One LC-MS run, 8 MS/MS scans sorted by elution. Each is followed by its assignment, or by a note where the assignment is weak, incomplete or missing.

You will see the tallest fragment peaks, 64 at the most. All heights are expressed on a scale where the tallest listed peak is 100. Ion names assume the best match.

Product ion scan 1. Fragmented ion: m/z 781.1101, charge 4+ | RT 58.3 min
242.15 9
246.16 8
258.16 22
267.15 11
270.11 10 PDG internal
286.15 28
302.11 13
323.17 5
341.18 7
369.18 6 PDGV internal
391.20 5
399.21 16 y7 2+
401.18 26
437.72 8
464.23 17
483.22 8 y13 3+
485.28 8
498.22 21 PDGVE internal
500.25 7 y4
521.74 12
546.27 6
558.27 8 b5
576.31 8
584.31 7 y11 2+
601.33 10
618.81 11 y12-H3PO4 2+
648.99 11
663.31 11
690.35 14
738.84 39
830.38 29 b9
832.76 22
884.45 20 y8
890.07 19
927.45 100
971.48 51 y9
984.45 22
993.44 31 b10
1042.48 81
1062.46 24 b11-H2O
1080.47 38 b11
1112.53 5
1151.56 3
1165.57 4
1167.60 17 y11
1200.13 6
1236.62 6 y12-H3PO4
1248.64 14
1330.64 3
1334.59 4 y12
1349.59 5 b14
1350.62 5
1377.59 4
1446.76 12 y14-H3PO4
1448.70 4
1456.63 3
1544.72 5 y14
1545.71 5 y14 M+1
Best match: SLGYHSGAGYSPDGVEPIS(+79.97)PVSSPSLTHDK - probable, 90%
Elemental formula: C133H202N35O50P; Matched intensity: 37%; Cleavages seen: 13 of 29; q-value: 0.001; Organism: Mus musculus; Measured neutral mass: 3120.411 Da

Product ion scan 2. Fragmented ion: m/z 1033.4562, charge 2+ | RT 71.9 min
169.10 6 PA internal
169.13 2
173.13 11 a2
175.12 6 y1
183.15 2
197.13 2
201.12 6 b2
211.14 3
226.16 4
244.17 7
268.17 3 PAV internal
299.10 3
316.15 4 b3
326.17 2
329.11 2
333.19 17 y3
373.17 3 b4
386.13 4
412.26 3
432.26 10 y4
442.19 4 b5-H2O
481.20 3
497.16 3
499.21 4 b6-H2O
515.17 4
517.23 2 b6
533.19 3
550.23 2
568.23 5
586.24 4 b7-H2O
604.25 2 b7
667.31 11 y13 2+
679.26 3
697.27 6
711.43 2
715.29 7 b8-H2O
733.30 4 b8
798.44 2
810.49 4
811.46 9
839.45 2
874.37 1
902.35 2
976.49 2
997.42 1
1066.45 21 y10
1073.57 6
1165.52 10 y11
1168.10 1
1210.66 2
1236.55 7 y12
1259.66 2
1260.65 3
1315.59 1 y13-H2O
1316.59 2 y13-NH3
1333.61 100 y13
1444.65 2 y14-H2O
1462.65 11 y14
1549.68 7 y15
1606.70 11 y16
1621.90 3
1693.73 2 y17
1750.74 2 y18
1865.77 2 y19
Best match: SLDGSGSEPAVCE(-18.01)M(+15.99)CGIVGTR - probable, 85%; something else - outside chance, 15%
Elemental formula: C82H136N24O32S3; Matched intensity: 73%; Cleavages seen: 13 of 20; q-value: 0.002; Organism: Mus musculus; Measured neutral mass: 2064.898 Da

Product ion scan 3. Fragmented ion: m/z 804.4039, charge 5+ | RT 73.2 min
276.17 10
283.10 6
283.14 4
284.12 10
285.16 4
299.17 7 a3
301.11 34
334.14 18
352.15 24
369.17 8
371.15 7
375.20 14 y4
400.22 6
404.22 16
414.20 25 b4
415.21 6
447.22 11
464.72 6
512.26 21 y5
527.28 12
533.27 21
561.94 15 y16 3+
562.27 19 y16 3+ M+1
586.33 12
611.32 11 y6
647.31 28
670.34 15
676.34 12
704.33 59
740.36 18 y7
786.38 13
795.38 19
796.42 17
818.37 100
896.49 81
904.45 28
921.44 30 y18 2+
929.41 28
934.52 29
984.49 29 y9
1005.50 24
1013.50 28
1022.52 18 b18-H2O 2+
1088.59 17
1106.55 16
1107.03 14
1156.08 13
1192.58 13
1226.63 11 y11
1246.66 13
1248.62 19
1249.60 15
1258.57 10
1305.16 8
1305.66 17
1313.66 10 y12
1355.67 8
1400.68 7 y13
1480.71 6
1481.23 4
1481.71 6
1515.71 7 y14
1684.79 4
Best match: QTPSQYLAQHEHLLLNTSIASPADSSELLMEVHGNGK isolated at M+2 - probable, 90%
Elemental formula: C173H275N49O59S; Matched intensity: 21%; Cleavages seen: 12 of 36; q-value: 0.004; Organism: Mus musculus; Measured neutral mass: 4016.983 Da (M+2 peak)

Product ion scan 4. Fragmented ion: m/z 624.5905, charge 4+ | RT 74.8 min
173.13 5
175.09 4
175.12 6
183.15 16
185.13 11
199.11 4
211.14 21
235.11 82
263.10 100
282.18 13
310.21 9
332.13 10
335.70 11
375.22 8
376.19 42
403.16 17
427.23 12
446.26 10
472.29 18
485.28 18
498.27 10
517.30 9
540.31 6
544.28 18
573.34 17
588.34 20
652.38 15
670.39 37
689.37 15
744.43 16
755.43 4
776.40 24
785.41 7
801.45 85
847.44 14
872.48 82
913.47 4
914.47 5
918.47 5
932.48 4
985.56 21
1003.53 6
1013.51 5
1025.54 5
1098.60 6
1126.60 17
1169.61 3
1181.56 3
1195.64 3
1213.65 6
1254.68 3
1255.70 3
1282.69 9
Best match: no confident match
Measured neutral mass: 2494.333 Da

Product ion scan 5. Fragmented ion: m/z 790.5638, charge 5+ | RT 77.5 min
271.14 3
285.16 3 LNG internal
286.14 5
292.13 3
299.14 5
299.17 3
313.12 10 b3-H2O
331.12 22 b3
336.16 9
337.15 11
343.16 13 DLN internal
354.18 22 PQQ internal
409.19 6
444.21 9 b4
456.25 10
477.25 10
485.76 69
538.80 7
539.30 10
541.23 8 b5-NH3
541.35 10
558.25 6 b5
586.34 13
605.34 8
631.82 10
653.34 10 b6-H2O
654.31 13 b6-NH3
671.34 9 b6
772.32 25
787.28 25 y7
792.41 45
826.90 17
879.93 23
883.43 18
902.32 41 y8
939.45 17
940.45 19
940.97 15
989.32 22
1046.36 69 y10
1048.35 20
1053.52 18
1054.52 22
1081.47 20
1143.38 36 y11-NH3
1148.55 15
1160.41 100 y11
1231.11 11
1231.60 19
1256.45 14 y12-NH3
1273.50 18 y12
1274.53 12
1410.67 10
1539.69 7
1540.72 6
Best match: NTDLNLLEWTHYSMKPHEIPQQLNGSDCGM(+15.99)FT(-18.01)CK - outside chance, 35%; something else - favoured, 65%
Measured neutral mass: 3947.783 Da

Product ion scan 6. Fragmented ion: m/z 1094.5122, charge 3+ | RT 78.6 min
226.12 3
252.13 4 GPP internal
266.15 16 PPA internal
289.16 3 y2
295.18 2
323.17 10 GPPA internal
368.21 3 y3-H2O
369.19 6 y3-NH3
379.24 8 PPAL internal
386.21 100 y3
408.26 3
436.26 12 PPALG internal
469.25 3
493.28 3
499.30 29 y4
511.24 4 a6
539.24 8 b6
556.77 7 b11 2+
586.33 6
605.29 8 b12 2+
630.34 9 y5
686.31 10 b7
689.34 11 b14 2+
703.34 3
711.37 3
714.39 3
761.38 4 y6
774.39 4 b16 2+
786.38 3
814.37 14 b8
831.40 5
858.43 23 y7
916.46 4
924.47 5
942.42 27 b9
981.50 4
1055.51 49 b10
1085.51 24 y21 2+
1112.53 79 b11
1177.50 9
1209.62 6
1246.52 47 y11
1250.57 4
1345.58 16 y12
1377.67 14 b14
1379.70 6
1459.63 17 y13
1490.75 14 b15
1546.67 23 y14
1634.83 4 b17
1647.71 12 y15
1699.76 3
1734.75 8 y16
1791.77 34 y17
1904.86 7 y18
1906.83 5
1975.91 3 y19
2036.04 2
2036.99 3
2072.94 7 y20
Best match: AGMAAHFQQLGPPALGSTSNVCP(+15.99)S(-18.01)CPMMLPNR - probable, 85%; something else - outside chance, 15%
Elemental formula: C139H221N41O41S5; Matched intensity: 88%; Cleavages seen: 22 of 31; Organism: Mus musculus; Measured neutral mass: 3280.515 Da

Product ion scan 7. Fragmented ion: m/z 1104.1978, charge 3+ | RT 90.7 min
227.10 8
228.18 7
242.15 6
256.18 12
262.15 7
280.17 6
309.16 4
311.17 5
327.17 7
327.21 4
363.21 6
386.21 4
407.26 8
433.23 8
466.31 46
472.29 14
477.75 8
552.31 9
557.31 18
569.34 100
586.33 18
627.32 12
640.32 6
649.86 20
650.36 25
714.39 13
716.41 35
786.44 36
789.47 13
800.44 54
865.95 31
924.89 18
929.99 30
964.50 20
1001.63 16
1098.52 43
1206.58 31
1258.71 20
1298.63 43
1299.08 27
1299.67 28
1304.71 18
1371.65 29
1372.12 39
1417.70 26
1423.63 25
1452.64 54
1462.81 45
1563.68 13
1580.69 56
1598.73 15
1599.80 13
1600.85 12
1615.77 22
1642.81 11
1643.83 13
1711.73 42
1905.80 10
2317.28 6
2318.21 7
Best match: no peptide assigned
Measured neutral mass: 3309.572 Da

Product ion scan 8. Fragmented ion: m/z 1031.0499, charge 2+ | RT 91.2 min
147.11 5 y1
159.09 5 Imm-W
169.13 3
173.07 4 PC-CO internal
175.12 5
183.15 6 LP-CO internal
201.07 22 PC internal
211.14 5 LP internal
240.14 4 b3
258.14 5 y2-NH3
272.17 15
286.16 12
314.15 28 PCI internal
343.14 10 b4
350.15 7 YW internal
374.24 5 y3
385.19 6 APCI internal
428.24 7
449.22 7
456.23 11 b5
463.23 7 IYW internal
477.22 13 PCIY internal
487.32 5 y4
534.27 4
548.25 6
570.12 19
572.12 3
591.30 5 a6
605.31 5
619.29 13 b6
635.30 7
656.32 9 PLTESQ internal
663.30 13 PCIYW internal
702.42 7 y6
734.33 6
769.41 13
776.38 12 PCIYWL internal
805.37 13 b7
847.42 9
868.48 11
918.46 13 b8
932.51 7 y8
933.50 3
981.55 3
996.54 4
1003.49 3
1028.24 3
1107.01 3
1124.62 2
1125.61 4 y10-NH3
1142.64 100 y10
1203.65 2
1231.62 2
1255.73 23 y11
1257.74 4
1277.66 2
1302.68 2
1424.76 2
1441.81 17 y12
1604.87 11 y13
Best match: AAPCIYWLPLTESQIVQK isolated at M+1 - secure, 99%
Elemental formula: C96H150N22O26S; Matched intensity: 70%; Cleavages seen: 11 of 17; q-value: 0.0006; Organism: Mus musculus; Measured neutral mass: 2060.085 Da (M+1 peak)

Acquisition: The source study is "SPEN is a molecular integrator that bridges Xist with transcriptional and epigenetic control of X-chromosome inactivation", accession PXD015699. Species of origin: Mus musculus. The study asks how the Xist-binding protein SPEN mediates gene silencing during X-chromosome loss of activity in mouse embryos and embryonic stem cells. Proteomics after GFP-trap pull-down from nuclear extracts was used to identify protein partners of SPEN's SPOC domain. Sample conditions: material: nuclear extract; extract: GFP-trap immunoprecipitate. Digest: trypsin. Instrument = Q Exactive HF-X; fragmentation = HCD.